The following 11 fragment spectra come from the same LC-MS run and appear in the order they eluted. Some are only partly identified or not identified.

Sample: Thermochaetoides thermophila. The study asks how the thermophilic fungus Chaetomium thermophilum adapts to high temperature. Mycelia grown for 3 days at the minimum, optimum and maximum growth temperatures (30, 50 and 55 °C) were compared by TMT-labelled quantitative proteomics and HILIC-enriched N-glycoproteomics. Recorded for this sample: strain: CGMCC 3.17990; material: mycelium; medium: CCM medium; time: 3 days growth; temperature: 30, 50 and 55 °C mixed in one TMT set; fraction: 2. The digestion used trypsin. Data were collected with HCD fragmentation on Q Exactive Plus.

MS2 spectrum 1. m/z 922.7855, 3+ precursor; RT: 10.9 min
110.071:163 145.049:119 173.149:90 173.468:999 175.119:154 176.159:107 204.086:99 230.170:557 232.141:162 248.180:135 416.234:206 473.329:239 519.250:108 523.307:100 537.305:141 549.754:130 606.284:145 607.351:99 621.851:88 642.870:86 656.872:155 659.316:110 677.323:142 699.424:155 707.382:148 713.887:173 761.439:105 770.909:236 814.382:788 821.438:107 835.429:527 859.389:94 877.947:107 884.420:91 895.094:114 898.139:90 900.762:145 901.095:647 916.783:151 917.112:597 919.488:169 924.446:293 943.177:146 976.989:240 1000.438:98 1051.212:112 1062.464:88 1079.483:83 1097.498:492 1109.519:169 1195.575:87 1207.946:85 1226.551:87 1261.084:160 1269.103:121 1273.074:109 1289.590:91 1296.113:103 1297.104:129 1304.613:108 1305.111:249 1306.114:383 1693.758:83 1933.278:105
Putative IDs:
1) [TMT6plex]-ADE[Carbamidomethyl]NK[TMT6plex]PAANNEPADHASASEGR (prob. 75%)
Annotation:
| m/z | ion |
|---|---|
| 814.382 | y8 |
| 917.112 | parent-NH3+++ |
| 230.170 | whole tag |
| 835.429 | b11++ |
| 1097.498 | y11 |
| 976.989 | b14++ |
| 770.909 | b10++ |
| 416.234 | b2 |
| 713.887 | b9++ |
| 919.488 | b13++ |
| 110.071 | H immonium |
| 232.141 | y2 |
| 656.872 | b8++ |
| 175.119 | y1 |
| 916.783 | parent-H2O+++ |
| 606.284 | y6 |
| 677.323 | y7 |
| 537.305 | b5++ |
| 659.316 | y7-H2O |
| 519.250 | y5 |
| 1000.438 | y10 |
| 1226.551 | y12 |
| 1693.758 | y17 |
| 1079.483 | y11-H2O |

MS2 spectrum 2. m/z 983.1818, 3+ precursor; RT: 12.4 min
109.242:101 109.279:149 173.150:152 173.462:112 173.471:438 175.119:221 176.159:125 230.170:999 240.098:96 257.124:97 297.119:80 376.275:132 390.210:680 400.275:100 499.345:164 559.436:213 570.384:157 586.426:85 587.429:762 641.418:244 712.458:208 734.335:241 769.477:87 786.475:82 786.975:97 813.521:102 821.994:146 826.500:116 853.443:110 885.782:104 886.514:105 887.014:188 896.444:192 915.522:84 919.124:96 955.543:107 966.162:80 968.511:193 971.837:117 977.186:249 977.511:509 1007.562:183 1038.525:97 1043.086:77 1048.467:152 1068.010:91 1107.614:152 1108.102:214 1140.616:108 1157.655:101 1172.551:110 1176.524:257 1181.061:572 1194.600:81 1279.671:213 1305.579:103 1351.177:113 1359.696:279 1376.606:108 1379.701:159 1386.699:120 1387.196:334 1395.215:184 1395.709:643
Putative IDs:
1) [TMT6plex]-K[TMT6plex]PETNE[Carbamidomethyl]K[TMT6plex]AEGANAEGTADNTR (prob. 70%)
Annotation:
| m/z | ion |
|---|---|
| 230.170 | whole tag |
| 587.429 | b1 |
| 390.210 | y3 |
| 1181.061 | y20++ |
| 977.511 | parent-NH3+++ |
| 1176.524 | y12 |
| 977.186 | parent-H2O+++ |
| 175.119 | y1 |
| 1279.671 | b18++ |
| 559.436 | a1 |
| 887.014 | b9++ 13C |
| 1007.562 | b12++ |
| 1048.467 | y10 |
| 821.994 | b8++ |
| 1172.551 | y20-NH3++ |
| 1376.606 | y14 |
| 886.514 | b9++ |
| 1305.579 | y13 |
| 813.521 | b3 |
| 257.124 | int ANA |
| 786.975 | b7++ 13C |
| 1068.010 | y18++ |
| 786.475 | b7++ |
| 1043.086 | b13++ |

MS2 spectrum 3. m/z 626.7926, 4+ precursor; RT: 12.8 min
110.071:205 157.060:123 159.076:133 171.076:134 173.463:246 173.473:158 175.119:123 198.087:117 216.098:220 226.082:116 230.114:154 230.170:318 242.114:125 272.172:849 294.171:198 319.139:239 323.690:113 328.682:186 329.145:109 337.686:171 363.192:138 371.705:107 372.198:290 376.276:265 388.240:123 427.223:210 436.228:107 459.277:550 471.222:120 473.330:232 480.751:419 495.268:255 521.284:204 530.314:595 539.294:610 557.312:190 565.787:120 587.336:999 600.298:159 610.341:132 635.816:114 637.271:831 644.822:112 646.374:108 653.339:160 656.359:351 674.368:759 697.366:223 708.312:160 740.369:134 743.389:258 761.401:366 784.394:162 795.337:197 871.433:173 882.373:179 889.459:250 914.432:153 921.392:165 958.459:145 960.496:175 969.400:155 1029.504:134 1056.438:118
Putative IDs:
1) [TMT6plex]-SAAAGSSQASTSAAASSSSAPTS[Phospho]PR (prob. 95%)
2) [TMT6plex]-SAAAGSSQASTSAAASSSSAPT[Phospho]SPR (prob. 5%)
These differ only in where the modification sits.
Mods: a TMT 6/10/11-plex tag on the N-terminus and phosphorylation on S23; Matched intensity: 61%
Annotation (top candidate):
| m/z | ion |
|---|---|
| 587.336 | b5 |
| 272.172 | y2 |
| 637.271 | y5 |
| 674.368 | b6 |
| 539.294 | y5-H3PO4 |
| 530.314 | b4 |
| 459.277 | b3 |
| 761.401 | b7 |
| 656.359 | b6-H2O |
| 230.170 | whole tag |
| 743.389 | b7-H2O |
| 889.459 | b8 |
| 319.139 | y5++ |
| 697.366 | y7-H3PO4 |
| 216.098 | int SQ |
| 795.337 | y7 |
| 882.373 | y8 |
| 960.496 | b9 |
| 784.394 | y8-H3PO4 |
| 708.312 | y6 |
| 969.400 | y9 |
| 230.114 | int SAA |
| 958.459 | y10-H3PO4 |
| 159.076 | int AS |
| 388.240 | b2 |
| 175.119 | y1 |
| 1056.438 | y10 |
| 198.087 | int SQ-H2O |
| 646.374 | a6 |

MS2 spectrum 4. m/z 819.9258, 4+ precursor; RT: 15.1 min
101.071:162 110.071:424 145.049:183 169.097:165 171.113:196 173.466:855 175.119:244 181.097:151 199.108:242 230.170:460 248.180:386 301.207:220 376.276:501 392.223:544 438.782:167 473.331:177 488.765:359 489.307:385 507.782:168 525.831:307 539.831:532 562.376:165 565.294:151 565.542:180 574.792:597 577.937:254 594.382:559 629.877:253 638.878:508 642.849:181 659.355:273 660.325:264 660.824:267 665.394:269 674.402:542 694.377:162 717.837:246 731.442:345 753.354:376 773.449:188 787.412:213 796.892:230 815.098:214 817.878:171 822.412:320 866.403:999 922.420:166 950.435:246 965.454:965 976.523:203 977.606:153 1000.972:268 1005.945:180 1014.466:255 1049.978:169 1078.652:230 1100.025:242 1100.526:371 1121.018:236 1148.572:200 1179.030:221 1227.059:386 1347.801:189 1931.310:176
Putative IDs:
1) [TMT6plex]-K[TMT6plex]STTTTPTAPTPEANGN[Deamidated]GDGEREEK[TMT6plex] (prob. 70%)
2) [TMT6plex]-K[TMT6plex]STTTTPTAPTPEAN[Deamidated]GNGDGEREEK[TMT6plex] (prob. 30%)
These differ only in where the modification sits.
Annotation (top candidate):
| m/z | ion |
|---|---|
| 866.403 | y14++ |
| 965.454 | y16++ |
| 574.792 | y8++ |
| 674.402 | b9++ |
| 539.831 | b6++ |
| 638.878 | b8++ |
| 376.276 | y1 |
| 230.170 | whole tag |
| 489.307 | b5++ |
| 753.354 | y12++ |
| 1100.526 | y19++ 13C |
| 488.765 | y6++ |
| 665.394 | b9-H2O++ |
| 1000.972 | y17++ |
| 660.824 | y10++ |
| 577.937 | y14+++ |
| 629.877 | b8-H2O++ |
| 717.837 | y11++ |
| 199.108 | int TP |
| 1100.025 | y19++ |
| 1078.652 | b6 |
| 976.523 | y6 |
| 1148.572 | y8 |
| 171.113 | int TP-CO |
| 1347.801 | b9 |
| 773.449 | b11++ |
| 817.878 | y13++ |
| 438.782 | b4++ |
| 169.097 | int AP |
| 977.606 | b5 |
| 181.097 | int TP-H2O |
| 565.294 | int PTAPTP |

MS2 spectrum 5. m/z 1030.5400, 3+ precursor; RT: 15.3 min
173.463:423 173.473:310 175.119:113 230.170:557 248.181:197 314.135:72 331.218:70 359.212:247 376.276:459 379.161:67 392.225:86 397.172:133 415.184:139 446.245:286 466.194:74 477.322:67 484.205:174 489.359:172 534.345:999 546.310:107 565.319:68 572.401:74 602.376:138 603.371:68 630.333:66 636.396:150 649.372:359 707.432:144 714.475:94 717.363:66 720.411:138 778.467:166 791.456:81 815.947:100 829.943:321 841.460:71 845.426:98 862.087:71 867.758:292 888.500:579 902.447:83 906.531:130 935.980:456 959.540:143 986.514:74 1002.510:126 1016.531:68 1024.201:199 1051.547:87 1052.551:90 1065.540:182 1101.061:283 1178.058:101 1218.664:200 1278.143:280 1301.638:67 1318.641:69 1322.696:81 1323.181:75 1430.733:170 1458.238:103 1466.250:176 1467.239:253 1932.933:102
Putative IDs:
1) [TMT6plex]-ESPSSQGQPSSK[TMT6plex]PDTSAAPAAN[Deamidated]GTK[TMT6plex] selected as M+1 (prob. 90%)
Mods: a TMT 6/10/11-plex tag on the N-terminus, a TMT 6/10/11-plex tag on K12, deamidation on N22 and a TMT 6/10/11-plex tag on K25; Matched intensity: 58%
Annotation:
| m/z | ion |
|---|---|
| 534.345 | y3 |
| 888.500 | y7 |
| 230.170 | whole tag |
| 376.276 | y1 |
| 935.980 | b14++ |
| 649.372 | y4 |
| 829.943 | b12++ |
| 446.245 | b2 |
| 1101.061 | b18++ |
| 1278.143 | b22++ |
| 359.212 | b1 |
| 1218.664 | y11 |
| 1024.201 | parent-H2O+++ |
| 1065.540 | b17++ |
| 1430.733 | y13 |
| 959.540 | y8 |
| 720.411 | y5 |
| 845.426 | b6 |
| 902.447 | b7 |
| 791.456 | y6 |
| 986.514 | b15++ |
| 314.135 | int PDT |
| 841.460 | int PSSK[TMT6plex]PD |
| 331.218 | a1 |
| 477.322 | y2 |
| 1301.638 | b11 |
| 717.363 | b5 |
| 630.333 | b4 |

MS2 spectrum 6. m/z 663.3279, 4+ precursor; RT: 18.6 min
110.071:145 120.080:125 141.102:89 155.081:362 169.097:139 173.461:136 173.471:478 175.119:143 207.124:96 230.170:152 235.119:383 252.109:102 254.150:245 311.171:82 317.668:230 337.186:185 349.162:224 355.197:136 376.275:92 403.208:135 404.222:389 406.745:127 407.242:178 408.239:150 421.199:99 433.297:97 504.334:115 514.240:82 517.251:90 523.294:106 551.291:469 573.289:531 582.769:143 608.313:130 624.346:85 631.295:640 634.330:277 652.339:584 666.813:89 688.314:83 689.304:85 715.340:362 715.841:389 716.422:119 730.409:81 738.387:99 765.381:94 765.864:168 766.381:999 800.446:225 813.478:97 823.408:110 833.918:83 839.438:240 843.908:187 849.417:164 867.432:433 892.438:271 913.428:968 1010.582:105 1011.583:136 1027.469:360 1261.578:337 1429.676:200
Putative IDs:
1) [TMT6plex]-GNFTN[Deamidated]TPGVTPAPHNPQDHFNR selected as M+2 (prob. 50%)
2) [TMT6plex]-GN[Deamidated]FTNTPGVTPAPHNPQDHFNR selected as M+2 (prob. 35%)
3) [TMT6plex]-GNFTNTPGVTPAPHNPQDHFNR selected as M+3 (prob. 5%)
A deamidated peptide is hard to tell from a heavier isotope of the unmodified one.
Annotation (top candidate):
| m/z | ion |
|---|---|
| 913.428 | y7 |
| 631.295 | y10++ |
| 573.289 | y4 |
| 715.841 | y12++ 13C |
| 715.340 | y12++ |
| 1027.469 | y8 |
| 1261.578 | y10 |
| 892.438 | y16++ |
| 254.150 | int PGV |
| 349.162 | int PHN |
| 1429.676 | y12 |
| 843.908 | y15++ |
| 765.864 | y13++ |
| 230.170 | whole tag |
| 110.071 | H immonium |
| 175.119 | y1 |
| 582.769 | y9++ |
| 355.197 | int TPGV |
| 403.208 | int PAPH |
| 120.080 | F immonium |
| 421.199 | y10+++ |
| 517.251 | int PAPHN |
| 666.813 | y11++ |
| 689.304 | int PHNPQD |
| 688.314 | y5 |
| 514.240 | y8++ |

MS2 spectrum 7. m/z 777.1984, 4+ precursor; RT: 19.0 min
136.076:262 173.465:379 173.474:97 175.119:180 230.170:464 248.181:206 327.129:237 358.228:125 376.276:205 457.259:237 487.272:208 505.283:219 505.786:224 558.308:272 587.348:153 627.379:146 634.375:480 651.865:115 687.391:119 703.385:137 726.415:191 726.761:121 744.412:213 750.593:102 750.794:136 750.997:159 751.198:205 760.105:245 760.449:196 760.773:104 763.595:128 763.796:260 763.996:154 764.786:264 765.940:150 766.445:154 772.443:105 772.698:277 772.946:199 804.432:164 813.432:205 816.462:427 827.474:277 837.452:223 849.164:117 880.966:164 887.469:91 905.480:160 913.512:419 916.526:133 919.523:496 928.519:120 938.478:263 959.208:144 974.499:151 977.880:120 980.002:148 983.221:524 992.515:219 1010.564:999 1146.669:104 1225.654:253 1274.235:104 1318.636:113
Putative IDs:
1) [TMT6plex]-QEAPASPK[TMT6plex]PASK[TMT6plex]PAETPAVTLGNR selected as M+1 (prob. 90%)
Mods: a TMT 6/10/11-plex tag on the N-terminus, a TMT 6/10/11-plex tag on K8 and a TMT 6/10/11-plex tag on K12; Matched intensity: 34%; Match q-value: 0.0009
Annotation:
| m/z | ion |
|---|---|
| 919.523 | y16++ |
| 634.375 | b8++ |
| 230.170 | whole tag |
| 772.698 | parent-NH3++++ |
| 827.474 | y8 |
| 558.308 | b3 |
| 764.786 | y18+++ |
| 1225.654 | y12 |
| 760.105 | b16+++ |
| 487.272 | b2 |
| 813.432 | b6 |
| 772.946 | parent-NH3++++ 13C |
| 175.119 | y1 |
| 627.379 | b12+++ |
| 916.526 | y23+++ |
| 358.228 | b1 |
| 928.519 | y9 |
| 849.164 | b19+++ |
| 772.443 | parent-H2O++++ |
| 1146.669 | y18++ |
| 1274.235 | y21++ |

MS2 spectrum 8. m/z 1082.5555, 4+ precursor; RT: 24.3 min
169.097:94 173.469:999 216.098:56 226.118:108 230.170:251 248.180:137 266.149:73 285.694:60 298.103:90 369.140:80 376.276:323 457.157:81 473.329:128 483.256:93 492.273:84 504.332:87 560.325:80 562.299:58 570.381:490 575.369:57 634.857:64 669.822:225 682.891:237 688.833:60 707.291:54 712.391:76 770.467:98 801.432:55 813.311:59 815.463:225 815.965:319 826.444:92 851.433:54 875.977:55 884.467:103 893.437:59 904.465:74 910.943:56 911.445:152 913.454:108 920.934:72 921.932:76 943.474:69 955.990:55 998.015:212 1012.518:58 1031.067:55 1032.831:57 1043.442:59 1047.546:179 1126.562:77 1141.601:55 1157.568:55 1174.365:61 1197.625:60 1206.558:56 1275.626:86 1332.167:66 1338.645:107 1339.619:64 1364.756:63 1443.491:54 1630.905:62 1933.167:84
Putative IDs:
1) [TMT6plex]-LLAAHTQNAHHVEVEDVPDEDLPAPVASN[Deamidated]ANAAEPPK[TMT6plex] selected as M+1 (prob. 50%)
2) [TMT6plex]-LLAAHTQNAHHVEVEDVPDEDLPAPVASNAN[Deamidated]AAEPPK[TMT6plex] selected as M+1 (prob. 35%)
Annotation (top candidate):
| m/z | ion |
|---|---|
| 570.381 | y3 |
| 376.276 | y1 |
| 230.170 | whole tag |
| 998.015 | b16++ |
| 1047.546 | b17++ |
| 473.329 | y2 |
| 770.467 | y5 |
| 826.444 | b13++ |
| 1275.626 | b21++ |
| 457.157 | int PDED |
| 712.391 | b11++ |
| 266.149 | int PAP |
| 1332.167 | b22++ |
| 634.857 | b10-H2O++ |
| 285.694 | y3++ |
| 562.299 | y9-H2O++ |
| 875.977 | b14++ |
| 1141.601 | y9 |

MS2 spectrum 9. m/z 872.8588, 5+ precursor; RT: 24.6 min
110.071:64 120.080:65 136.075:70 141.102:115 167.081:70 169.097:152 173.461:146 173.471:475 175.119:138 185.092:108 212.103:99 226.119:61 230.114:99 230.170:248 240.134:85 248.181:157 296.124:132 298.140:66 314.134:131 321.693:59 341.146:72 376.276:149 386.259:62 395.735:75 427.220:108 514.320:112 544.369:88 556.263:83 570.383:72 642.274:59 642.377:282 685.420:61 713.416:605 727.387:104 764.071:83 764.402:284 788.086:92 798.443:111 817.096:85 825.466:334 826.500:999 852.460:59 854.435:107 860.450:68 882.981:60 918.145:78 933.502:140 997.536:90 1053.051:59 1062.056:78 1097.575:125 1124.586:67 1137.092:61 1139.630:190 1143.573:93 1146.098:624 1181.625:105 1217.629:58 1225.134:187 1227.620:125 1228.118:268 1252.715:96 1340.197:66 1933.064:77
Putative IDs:
1) [TMT6plex]-VGQQALPSEIEQTATQSAPAEQTDGQTTK[TMT6plex]DEEK[TMT6plex]R selected as M+1 (prob. 95%)
Mods: a TMT 6/10/11-plex tag on the N-terminus, a TMT 6/10/11-plex tag on K29 and a TMT 6/10/11-plex tag on K33; Matched intensity: 70%; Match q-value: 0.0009
Annotation:
| m/z | ion |
|---|---|
| 826.500 | b6 |
| 1146.098 | y16++ |
| 713.416 | b5 |
| 825.466 | y10++ |
| 764.402 | y16+++ |
| 642.377 | b4 |
| 230.170 | whole tag |
| 1139.630 | b9 |
| 1225.134 | y18++ |
| 169.097 | int AP |
| 933.502 | y12++ |
| 175.119 | y1 |
| 296.124 | int PSE-H2O |
| 314.134 | int PSE |
| 1097.575 | y15++ |
| 141.102 | int AP-CO |
| 514.320 | b3 |
| 427.220 | int LPSE |
| 185.092 | int PS |
| 1181.625 | y17++ |
| 212.103 | int QT-H2O |
| 230.114 | int QT |
| 1252.715 | b10 |
| 788.086 | y17+++ |
| 997.536 | y13++ |
| 817.096 | y18+++ |
| 240.134 | int APA |
| 556.263 | int PSEIE |
| 1062.056 | y14++ |
| 395.735 | y4++ |
| 167.081 | int PS-H2O |
| 298.140 | int PAE |
| 386.259 | b2 |
| 1137.092 | y16-H2O++ |
| 685.420 | a5 |
| 882.981 | y11++ |
| 642.274 | int PAEQTD |
| 1053.051 | y14-H2O++ |

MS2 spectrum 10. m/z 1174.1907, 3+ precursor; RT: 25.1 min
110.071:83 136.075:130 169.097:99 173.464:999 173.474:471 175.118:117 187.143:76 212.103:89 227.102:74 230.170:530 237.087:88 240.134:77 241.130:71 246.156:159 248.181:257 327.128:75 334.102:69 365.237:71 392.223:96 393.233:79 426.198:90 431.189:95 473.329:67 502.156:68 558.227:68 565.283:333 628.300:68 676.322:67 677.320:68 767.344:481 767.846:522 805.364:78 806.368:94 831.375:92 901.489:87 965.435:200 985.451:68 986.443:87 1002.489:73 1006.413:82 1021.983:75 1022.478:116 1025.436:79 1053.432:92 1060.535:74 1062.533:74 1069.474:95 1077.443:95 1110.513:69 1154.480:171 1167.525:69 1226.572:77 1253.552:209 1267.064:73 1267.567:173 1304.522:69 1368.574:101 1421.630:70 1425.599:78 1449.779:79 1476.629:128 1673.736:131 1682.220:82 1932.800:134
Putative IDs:
1) [TMT6plex]-YGDQYENRYDQPGNIYGGETYEMNQAGR selected as M+3 (prob. 90%)
Mods: a TMT 6/10/11-plex tag on the N-terminus; Matched intensity: 41%; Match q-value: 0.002
Annotation:
| m/z | ion |
|---|---|
| 230.170 | whole tag |
| 767.846 | b10++ 13C |
| 767.344 | b10++ |
| 565.283 | b3 |
| 965.435 | b14++ |
| 1267.567 | y22++ 13C |
| 136.075 | Y immonium |
| 175.118 | y1 |
| 1022.478 | b15++ 13C |
| 1069.474 | y9 |
| 806.368 | y7 13C |
| 831.375 | b11++ |
| 393.233 | b1 |
| 805.364 | y7 |
| 1021.983 | b15++ |
| 1267.064 | y22++ |
| 365.237 | a1 |
| 1421.630 | b22++ |
| 1167.525 | parent-NH3+++ |
| 628.300 | b8++ |
| 985.451 | b6 |
| 677.320 | y6 13C |
| 676.322 | y6 |

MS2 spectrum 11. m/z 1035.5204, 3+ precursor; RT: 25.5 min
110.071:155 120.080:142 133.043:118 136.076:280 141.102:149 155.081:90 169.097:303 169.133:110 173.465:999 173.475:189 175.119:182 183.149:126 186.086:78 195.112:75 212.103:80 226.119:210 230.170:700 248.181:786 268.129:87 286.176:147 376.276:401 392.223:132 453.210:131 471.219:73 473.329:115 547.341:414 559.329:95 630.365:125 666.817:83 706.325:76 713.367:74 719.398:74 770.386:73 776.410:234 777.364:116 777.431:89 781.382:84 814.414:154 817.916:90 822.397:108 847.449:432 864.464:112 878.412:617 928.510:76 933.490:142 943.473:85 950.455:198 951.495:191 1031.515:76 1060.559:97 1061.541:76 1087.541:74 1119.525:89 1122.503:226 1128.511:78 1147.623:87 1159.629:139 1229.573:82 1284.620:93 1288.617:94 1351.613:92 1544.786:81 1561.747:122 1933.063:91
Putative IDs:
1) [TMT6plex]-M[Oxidation]AEEATPGSQTLVGN[Deamidated]GGVVNVAGGN[Deamidated]GNK[TMT6plex] (prob. 75%)
Annotation:
| m/z | ion |
|---|---|
| 230.170 | whole tag |
| 878.412 | b6 |
| 847.449 | y7 |
| 547.341 | y3 |
| 376.276 | y1 |
| 776.410 | y6 |
| 814.414 | b6-CH4SO |
| 1159.629 | y10 |
| 777.364 | b5 |
| 1060.559 | y9 |
| 1284.620 | b11-CH4SO |
| 1119.525 | b9 |
| 1229.573 | b10-H2O |
| 1544.786 | y15 |
| 186.086 | int AGG |
| 706.325 | b4 |
| 713.367 | b5-CH4SO |
| 471.219 | int PGSQT |